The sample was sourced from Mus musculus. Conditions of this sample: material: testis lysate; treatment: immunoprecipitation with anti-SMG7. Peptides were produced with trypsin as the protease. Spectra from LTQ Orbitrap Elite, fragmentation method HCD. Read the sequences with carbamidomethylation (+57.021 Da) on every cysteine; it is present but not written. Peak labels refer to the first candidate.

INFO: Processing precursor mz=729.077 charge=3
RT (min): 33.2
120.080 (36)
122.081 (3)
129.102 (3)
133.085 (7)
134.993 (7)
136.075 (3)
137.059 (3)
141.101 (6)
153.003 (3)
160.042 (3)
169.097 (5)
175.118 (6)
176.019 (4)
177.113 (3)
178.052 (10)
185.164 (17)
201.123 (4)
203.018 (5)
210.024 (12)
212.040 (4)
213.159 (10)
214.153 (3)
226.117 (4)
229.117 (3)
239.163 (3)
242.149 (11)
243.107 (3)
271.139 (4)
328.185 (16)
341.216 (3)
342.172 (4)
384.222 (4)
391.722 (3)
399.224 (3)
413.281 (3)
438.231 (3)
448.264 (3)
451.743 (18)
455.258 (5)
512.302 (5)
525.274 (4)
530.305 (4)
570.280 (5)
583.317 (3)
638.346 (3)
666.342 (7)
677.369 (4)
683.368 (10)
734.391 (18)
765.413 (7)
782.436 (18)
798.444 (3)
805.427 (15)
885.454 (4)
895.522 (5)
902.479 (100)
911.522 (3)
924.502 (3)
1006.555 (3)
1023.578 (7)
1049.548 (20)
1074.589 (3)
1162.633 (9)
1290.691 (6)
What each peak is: 175.118 y1+, 530.305 y4+, 677.369 y5+, 734.391 y6+, 805.427 y7+, 902.479 y8+, 451.743 y8++, 1049.548 y9+, 525.274 y9++, 1162.633 y10+, 1290.691 y11+, 213.159 b2+, 328.185 b3+, 512.302 b5+, 683.368 b7+, 782.436 b8+, 895.522 b9+, 1023.578 b10+, 885.454 y8-NH3+, 666.342 b7-NH3+, 765.413 b8-NH3+, 1006.555 b10-NH3+, 185.164 a2+, 141.101 int(PA-CO), 169.097 int(PA), 201.123 int(LD-CO), 214.153 int(IQ-CO), 226.117 int(PAG), 229.117 int(LD), 242.149 int(IQ), 243.107 int(QN), 271.139 int(GNV), 341.216 int(VIQ), 384.222 int(GNVI), 455.258 int(NVIQ), 120.080 immonium F
Putative IDs:
  VLDIAGNVIQIFPAGFQNLR (99%)
Elemental formula: C101H161N27O27; Theoretical neutral mass: 2184.2055 Da; Explained intensity: 78%; Bond coverage: 14 of 19; Organism: Mus musculus; Order not fixed by the main ion series: V1-L2, I4-A5, G6-N7, Q17-L19